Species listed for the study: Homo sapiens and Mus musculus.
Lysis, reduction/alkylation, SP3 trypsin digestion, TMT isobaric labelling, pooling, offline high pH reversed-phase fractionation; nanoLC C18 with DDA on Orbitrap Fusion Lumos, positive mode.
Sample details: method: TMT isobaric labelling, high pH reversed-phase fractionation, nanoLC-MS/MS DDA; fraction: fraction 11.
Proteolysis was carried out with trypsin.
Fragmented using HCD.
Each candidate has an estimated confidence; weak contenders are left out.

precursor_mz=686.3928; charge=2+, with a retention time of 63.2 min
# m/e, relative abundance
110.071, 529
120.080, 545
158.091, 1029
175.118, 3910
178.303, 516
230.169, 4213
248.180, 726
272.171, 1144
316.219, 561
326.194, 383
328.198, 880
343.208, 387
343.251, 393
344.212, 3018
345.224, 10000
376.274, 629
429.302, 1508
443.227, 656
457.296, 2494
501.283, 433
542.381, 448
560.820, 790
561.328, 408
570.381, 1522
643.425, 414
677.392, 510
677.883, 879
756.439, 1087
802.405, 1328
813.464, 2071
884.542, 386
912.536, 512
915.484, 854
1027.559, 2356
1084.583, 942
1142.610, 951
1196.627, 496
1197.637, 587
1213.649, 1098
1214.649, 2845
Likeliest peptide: [+229.1629]-NLIDAGVDGLR [99%]
Modifications: a TMT 6/10/11-plex tag on the N-terminus
Elemental formula: C56[13C]4H103N16[15N]O19
Monoisotopic mass: 1370.7721 Da
Explained intensity: 76%
Bond coverage: 9 of 10
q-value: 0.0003
Measured neutral mass: 1370.771 Da
Order not shown by the fragments: D4-A5
Assigned peaks:
  175.118 y1
  345.224 y3
  802.405 y8
  915.484 y9
  344.212 b1
  457.296 b2
  570.381 b3
  756.439 b5
  813.464 b6
  912.536 b7
  1027.559 b8
  1084.583 b9
  158.091 y1-NH3
  328.198 y3-NH3
  443.227 y4-NH3
  316.219 a1
  429.302 a2
  542.381 a3
  884.542 a7
  677.392 precursor-H2O²⁺
  677.883 precursor-NH3²⁺
  230.169 intact tag